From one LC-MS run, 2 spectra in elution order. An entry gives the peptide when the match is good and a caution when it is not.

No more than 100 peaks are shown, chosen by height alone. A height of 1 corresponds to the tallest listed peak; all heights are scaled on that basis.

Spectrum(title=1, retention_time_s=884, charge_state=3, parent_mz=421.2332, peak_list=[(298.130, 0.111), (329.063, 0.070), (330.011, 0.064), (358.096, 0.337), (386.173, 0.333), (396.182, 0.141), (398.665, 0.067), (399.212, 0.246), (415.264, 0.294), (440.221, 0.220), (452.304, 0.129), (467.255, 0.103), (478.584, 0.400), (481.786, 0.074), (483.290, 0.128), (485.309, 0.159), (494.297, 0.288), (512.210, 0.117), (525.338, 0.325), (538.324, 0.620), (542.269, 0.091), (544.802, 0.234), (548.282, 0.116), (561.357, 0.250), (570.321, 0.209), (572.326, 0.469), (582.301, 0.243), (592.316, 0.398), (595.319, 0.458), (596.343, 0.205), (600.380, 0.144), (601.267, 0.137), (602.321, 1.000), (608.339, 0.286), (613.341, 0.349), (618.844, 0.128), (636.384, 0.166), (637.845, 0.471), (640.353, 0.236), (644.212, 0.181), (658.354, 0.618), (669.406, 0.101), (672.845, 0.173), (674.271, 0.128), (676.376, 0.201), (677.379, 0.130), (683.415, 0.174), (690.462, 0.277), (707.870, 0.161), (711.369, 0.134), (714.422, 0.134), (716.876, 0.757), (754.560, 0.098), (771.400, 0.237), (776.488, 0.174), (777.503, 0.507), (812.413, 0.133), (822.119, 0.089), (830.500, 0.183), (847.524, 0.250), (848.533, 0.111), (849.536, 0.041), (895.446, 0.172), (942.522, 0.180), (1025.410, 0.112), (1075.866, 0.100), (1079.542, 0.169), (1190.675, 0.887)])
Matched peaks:
602.321 → b7
Leading candidate: GTSLGSVPGGSITK at M+1
ID confidence: doubtful, 30%
Other possibilities: ADDLASKTVTLK (doubtful, 15%)
Another sequence also explains some of the peaks.

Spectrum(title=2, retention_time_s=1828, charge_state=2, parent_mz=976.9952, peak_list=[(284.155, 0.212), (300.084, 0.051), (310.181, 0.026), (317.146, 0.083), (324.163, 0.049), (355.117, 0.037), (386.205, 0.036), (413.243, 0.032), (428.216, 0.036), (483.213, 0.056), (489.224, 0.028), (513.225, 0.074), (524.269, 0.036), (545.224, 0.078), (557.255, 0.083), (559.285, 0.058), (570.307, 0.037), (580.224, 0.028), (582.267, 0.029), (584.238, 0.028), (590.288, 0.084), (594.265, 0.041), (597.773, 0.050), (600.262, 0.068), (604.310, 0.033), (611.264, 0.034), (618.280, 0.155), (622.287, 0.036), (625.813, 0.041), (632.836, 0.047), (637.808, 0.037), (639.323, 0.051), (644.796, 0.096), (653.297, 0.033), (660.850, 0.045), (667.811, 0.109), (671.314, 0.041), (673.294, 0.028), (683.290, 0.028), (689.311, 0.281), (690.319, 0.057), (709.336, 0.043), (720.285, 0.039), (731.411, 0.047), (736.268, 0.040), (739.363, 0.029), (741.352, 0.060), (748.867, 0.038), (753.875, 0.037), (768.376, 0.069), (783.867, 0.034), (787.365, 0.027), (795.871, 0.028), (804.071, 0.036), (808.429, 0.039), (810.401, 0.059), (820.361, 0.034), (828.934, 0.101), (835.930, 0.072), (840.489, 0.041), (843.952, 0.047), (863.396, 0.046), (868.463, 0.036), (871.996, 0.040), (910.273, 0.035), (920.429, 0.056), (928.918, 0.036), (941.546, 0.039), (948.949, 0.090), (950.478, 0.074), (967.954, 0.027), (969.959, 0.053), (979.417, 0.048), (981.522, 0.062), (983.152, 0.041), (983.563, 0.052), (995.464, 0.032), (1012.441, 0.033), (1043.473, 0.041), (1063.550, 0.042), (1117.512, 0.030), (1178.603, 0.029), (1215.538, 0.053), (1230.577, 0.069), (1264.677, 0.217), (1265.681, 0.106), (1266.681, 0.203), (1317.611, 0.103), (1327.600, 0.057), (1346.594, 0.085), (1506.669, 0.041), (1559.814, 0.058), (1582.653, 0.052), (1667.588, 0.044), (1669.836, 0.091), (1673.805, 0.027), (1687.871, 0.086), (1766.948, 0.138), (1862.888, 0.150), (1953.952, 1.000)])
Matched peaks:
284.155 → y3 +PPA
840.489 → y8
941.546 → y9 +T
1264.677 → y12 +PPE
632.836 → y12^2
317.146 → b4
618.280 → b7 +SDV
689.311 → b8 +A
1012.441 → b11 +PPE
1669.836 → b17
810.401 → y16-NH3^2
600.262 → b7-H2O
690.319 → b8 13C
1265.681 → y12 13C
Leading candidate: SAASSDVAPPETDISKLPPA
ID confidence: leaning, 75%
Other possibilities: none close

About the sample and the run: Species of origin: Sus scrofa domesticus. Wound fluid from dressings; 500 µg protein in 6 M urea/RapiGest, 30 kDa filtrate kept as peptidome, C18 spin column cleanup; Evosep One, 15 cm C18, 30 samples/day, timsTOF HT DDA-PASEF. Sample details: material: wound fluid from dressing; time: 24 hours post infection (day 1); extract: endogenous peptides (30 kDa filtrate). Protease used: trypsin. The mass spectrometer used for acquisition was timsTOF HT.